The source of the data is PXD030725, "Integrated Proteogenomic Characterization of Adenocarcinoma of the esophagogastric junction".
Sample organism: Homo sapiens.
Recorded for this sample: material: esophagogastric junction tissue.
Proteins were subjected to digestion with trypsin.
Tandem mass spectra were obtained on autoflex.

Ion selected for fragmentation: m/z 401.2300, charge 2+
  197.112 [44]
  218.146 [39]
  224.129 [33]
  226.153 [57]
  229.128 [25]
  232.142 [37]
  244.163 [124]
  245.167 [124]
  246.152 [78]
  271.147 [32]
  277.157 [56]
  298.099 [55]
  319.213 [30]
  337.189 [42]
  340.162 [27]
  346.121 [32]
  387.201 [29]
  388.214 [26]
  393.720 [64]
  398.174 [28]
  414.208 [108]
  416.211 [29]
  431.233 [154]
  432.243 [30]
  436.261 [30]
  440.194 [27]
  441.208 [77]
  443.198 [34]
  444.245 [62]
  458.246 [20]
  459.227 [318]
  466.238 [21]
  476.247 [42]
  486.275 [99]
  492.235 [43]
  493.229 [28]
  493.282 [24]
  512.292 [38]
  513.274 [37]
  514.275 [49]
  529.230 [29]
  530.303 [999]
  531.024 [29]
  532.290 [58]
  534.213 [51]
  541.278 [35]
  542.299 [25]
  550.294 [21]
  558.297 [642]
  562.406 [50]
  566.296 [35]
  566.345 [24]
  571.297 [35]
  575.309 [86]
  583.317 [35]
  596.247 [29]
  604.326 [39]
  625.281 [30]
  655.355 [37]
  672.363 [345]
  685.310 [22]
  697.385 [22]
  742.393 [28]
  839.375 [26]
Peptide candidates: {"RGGSTVPK": "85%"}
Modifications: none
Chemical formula: C33H60N12O11
Theoretical neutral mass: 800.4505 Da
Error: -6.2 ppm
Intensity explained: 51%
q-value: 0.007
Source protein: Zinc transporter SLC39A7 (SLC39A7, Q92504)
Position in protein: 290-297
Species: Homo sapiens
Stretches of unproven order: R1-G3, S4-T5
Peaks accounted for:
  197.112 [44] unknown
  218.146 [39] unknown
  224.129 [33] unknown
  226.153 [57] y_2-H2O
  229.128 [25] unknown
  232.142 [37] unknown
  244.163 [124] y_2
  245.167 [124] unknown
  246.152 [78] unknown
  271.147 [32] b_3
  277.157 [56] unknown
  298.099 [55] unknown
  319.213 [30] unknown
  337.189 [42] unknown
  340.162 [27] unknown
  346.121 [32] unknown
  387.201 [29] unknown
  388.214 [26] unknown
  393.720 [64] unknown
  398.174 [28] unknown
  414.208 [108] unknown
  416.211 [29] unknown
  431.233 [154] a_5
  432.243 [30] unknown
  436.261 [30] unknown
  440.194 [27] unknown
  441.208 [77] b_5-H2O
  443.198 [34] unknown
  444.245 [62] unknown
  458.246 [20] unknown
  459.227 [318] b_5
  466.238 [21] unknown
  476.247 [42] unknown
  486.275 [99] unknown
  492.235 [43] unknown
  493.229 [28] unknown
  493.282 [24] unknown
  512.292 [38] unknown
  513.274 [37] unknown
  514.275 [49] y_5-NH3
  529.230 [29] unknown
  530.303 [999] a_6
  531.024 [29] unknown
  532.290 [58] unknown
  534.213 [51] unknown
  541.278 [35] b_6-NH3
  542.299 [25] unknown
  550.294 [21] unknown
  558.297 [642] b_6
  562.406 [50] unknown
  566.296 [35] unknown
  566.345 [24] unknown
  571.297 [35] y_6-NH3
  575.309 [86] unknown
  583.317 [35] unknown
  596.247 [29] unknown
  604.326 [39] unknown
  625.281 [30] unknown
  655.355 [37] b_7
  672.363 [345] unknown
  685.310 [22] unknown
  697.385 [22] unknown
  742.393 [28] unknown
  839.375 [26] unknown